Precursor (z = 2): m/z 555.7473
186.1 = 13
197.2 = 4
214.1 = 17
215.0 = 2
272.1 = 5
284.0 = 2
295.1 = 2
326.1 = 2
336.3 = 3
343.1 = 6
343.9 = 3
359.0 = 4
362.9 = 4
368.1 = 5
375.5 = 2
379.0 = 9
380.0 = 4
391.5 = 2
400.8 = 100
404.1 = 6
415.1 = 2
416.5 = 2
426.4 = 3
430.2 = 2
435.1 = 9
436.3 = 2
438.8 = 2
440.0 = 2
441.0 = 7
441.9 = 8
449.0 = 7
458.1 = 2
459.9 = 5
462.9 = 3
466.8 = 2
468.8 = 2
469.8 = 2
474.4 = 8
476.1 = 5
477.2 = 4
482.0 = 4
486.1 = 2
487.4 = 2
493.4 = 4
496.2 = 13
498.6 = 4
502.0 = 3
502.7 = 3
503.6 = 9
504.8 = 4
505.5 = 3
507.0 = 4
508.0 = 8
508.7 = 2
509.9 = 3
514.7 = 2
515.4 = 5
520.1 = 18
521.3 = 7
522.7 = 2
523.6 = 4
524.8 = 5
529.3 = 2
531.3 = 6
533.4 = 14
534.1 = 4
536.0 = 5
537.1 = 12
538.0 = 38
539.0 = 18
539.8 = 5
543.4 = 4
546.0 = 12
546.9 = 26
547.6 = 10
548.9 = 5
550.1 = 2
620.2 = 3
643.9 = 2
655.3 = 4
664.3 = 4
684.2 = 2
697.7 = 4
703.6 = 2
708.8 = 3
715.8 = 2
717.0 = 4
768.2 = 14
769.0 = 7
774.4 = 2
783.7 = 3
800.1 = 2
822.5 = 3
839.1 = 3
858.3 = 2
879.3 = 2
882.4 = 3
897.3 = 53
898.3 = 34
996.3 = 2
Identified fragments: 186.1 a2, 197.2 b2-NH3, 214.1 b2, 272.1 y2, 326.1 b3-NH3, 343.1 b3, 430.2 b4, 435.1 y3, 436.3 y3 isotope, 546.9 precursor-H2O 2+, 768.2 y6, 769.0 y6 isotope, 879.3 y7-H2O, 897.3 y7, 898.3 y7 isotope
Top hit: NVESMDYPR (0.99)
Modified residues: none
Precursor error: -1.0 ppm
Explained intensity: 28%
Backbone bonds with an ion: 5 of 8
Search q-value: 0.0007
Observed mass: 1109.480 Da
Stretches of unproven order: N1-V2, M5-D6, P8-R9

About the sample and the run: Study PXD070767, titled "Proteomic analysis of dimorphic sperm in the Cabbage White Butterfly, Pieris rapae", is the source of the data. Species: Pieris rapae rapae. Conditions of this sample: health: wild-caught adult male. Cleaved with trypsin. Fragmentation by CID; spectra measured on Orbitrap Fusion Lumos. Low-resolution MS/MS; allow 0.5 m/z on fragment masses.